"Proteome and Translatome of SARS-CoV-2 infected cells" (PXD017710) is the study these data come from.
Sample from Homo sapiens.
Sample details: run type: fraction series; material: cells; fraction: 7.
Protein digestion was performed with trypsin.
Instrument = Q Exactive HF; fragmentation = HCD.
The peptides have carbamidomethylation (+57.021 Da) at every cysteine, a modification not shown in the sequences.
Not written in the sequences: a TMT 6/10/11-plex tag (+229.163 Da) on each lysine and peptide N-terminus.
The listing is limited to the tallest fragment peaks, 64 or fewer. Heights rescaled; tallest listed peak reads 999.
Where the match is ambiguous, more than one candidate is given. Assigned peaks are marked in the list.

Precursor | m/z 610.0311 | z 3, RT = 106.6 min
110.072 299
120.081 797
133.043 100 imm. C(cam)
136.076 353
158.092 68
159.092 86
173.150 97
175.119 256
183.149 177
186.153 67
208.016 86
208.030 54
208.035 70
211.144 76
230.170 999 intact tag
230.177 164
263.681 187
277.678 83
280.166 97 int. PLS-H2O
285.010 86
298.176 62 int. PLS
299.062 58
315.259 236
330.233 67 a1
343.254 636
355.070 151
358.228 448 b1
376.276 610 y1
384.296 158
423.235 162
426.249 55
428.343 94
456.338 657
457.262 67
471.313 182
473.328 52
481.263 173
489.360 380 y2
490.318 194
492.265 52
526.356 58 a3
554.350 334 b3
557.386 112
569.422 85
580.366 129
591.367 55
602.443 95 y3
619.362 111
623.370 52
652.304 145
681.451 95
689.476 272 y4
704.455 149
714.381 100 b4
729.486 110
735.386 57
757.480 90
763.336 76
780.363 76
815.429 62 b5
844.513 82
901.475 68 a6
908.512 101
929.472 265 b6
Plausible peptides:
#1 QPVCTNPLSILK: confident, 99%
Mods: only the fixed ones; Chemical formula: C76[13C]8H144N18[15N]2O22S; Calculated monoisotopic mass: 1827.0694 Da; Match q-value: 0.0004; Protein match: CTTNBP2 N-terminal-like protein (CTTNBP2NL, Q9P2B4); Order not shown by the fragments: P2-V3, P7-L8